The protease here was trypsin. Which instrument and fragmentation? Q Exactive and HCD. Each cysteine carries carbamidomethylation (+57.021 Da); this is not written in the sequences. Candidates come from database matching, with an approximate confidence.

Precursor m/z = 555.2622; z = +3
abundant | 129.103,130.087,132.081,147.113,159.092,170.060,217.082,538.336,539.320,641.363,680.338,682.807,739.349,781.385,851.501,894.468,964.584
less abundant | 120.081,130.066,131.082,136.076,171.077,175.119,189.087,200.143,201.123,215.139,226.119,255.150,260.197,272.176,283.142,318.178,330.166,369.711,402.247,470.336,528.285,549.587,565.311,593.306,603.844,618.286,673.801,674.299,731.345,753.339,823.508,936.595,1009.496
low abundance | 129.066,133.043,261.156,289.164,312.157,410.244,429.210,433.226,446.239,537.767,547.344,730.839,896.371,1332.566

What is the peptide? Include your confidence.
WLERYYCFQGNK (almost certain)

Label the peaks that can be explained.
{"120.081": "immonium F", "129.103": "y1-H2O", "130.087": "y1-NH3", "131.082": "y2++", "133.043": "immonium C(cam)", "136.076": "immonium Y", "147.113": "y1", "159.092": "immonium W", "261.156": "y2", "272.176": "a2", "318.178": "y3", "429.210": "b3", "446.239": "y4", "549.587": "prec-NH3+++", "593.306": "y5", "618.286": "y9++", "673.801": "b9++", "674.299": "y10-NH3++", "682.807": "y10++", "730.839": "y11-NH3++", "731.345": "y11-NH3++ isotope", "739.349": "y11++", "753.339": "y6"}
Likely interfering peptide: TDLTDYLNR [z=2] - y1 175.119, b2 217.082, y2 289.164, b3 330.166, y3 402.247, y4 565.311, y5 680.338, y6 781.385, y7 894.468, y8 1009.496